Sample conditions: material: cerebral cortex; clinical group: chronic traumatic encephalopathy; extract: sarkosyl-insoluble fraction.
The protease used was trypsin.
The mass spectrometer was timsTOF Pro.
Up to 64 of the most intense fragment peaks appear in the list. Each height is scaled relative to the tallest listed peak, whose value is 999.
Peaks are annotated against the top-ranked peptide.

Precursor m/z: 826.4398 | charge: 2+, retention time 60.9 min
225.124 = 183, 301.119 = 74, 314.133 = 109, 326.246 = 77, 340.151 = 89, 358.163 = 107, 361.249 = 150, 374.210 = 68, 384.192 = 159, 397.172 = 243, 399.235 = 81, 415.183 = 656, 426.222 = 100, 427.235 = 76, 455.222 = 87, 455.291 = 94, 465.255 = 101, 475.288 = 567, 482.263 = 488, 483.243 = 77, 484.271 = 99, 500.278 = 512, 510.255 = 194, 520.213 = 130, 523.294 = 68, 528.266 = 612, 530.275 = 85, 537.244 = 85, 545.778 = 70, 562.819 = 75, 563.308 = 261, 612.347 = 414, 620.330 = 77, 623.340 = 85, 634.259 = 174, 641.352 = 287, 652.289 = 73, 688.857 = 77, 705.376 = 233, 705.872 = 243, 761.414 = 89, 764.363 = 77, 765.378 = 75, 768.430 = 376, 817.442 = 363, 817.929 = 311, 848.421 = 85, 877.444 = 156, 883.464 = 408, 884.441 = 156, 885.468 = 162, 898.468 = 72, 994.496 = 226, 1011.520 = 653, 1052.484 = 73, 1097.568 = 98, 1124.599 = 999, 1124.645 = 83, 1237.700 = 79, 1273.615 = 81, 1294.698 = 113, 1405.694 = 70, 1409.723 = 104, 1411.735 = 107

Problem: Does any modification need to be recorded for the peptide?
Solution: Modifications to report: none.

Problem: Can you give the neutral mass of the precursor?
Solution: (m/z − 1.00728) × 2 = 1650.865 Da.

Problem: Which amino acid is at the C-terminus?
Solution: Lysine, written K.

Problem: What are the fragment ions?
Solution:
- 225.124: b(2)-H2O
- 340.151: b(3)-H2O
- 358.163: b(3)
- 361.249: y(3)
- 397.172: b(4)-H2O
- 415.183: b(4)
- 475.288: y(4)
- 510.255: b(5)-H2O
- 528.266: b(5)
- 612.347: y(5)
- 623.340: b(6)-H2O
- 641.352: b(6)
- 705.376: y(13)^2+
- 705.872: y(13)^2+ iso1
- 768.430: y(7)
- 817.442: precursor-H2O^2+
- 817.929: precursor-NH3^2+
- 883.464: y(8)
- 884.441: b(8)
- 994.496: y(9)-NH3
- 1011.520: y(9)
- 1124.599: y(10)
- 1237.700: y(11)
- 1273.615: b(12)-H2O
- 1294.698: y(12)
- 1409.723: y(13)

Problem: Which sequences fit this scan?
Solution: ELDGIIQDGVHNITK
Probability correct: 0.99

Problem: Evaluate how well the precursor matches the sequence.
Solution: m/z calculated: 826.4361. Resulting error: +4.4 ppm.

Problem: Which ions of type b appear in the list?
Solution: b3, b4, b5, b6 and b8.